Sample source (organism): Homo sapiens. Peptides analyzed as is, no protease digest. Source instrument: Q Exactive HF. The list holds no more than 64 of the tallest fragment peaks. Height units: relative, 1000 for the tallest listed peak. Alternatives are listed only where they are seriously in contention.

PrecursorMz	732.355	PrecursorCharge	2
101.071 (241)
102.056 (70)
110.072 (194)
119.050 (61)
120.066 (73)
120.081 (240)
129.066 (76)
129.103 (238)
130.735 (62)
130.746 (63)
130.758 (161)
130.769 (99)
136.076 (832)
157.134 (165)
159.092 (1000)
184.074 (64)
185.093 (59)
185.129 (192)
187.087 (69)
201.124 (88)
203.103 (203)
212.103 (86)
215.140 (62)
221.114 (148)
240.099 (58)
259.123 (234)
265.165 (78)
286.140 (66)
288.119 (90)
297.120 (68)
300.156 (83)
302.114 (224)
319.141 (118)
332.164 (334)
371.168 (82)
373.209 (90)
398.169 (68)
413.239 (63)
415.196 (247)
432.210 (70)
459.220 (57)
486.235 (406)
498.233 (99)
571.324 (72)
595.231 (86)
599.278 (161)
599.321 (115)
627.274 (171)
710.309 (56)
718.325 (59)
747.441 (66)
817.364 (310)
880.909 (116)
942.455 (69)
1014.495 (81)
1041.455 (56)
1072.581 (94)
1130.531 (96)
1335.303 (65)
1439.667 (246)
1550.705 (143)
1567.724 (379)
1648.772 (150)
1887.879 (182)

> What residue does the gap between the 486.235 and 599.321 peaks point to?
Measured gap 113.086 versus residue mass 113.084: a match to leucine or isoleucine (L/I).

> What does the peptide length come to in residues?
Residues: 13.

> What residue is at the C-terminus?
T, that is, threonine.

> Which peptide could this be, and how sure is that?
ALWDIETGQQTTT, probability 99%

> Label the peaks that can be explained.
- 101.07: imm(Q)
- 102.06: y1-H2O
- 120.07: y1
- 157.13: a2
- 159.09: imm(W)
- 185.13: b2
- 203.10: y2-H2O
- 221.11: y2
- 288.12: internal-ETG
- 415.20: internal-LWD
- 432.21: y4-H2O
- 459.22: internal-QQTT
- 486.24: b4
- 571.32: a5
- 599.32: b5
- 1014.50: b9